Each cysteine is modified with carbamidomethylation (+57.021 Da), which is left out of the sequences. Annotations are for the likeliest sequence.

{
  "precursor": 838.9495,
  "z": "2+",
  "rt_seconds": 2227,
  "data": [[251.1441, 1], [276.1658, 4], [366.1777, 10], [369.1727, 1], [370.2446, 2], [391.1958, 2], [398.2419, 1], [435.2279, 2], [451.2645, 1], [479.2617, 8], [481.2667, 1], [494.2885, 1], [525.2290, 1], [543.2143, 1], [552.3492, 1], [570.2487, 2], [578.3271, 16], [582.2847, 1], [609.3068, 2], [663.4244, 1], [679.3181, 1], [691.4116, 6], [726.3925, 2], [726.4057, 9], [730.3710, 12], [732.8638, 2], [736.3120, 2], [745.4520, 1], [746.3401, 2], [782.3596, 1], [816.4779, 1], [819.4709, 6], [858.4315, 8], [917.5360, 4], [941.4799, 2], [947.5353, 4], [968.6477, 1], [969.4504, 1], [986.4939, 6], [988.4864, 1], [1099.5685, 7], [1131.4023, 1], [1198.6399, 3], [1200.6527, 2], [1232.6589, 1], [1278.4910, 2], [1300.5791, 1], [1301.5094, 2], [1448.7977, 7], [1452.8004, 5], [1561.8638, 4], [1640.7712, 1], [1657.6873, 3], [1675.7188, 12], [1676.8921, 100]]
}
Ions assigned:
276.1658,y2
391.1958,y3
730.3710,y6
858.4315,y7
986.4939,y8
1099.5685,y9
1198.6399,y10
1448.7977,y12
1561.8638,y13
366.1777,b3
479.2617,b4
578.3271,b5
691.4116,b6
819.4709,b7
947.5353,b8
969.4504,y8-NH3
451.2645,a4
1676.8921,parent
Candidates, best first:
1. DLHLVIQQPEIDTR (secure)
Molecular formula: C73H121N21O24 | Calculated monoisotopic mass: 1675.8893 Da | Explained intensity: 72% | Bond coverage: 10 of 13 | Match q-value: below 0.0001 | Protein's organism: Caulobacter vibrioides | Precursor neutral mass: 1675.884 Da

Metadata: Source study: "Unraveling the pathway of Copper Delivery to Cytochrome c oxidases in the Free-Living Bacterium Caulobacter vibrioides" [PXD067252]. The sample under study is from Caulobacter vibrioides NA1000. Conditions of this sample: strain: NA1000; material: whole cells. Peptides were generated by digestion with trypsin. Spectra were acquired on timsTOF Pro.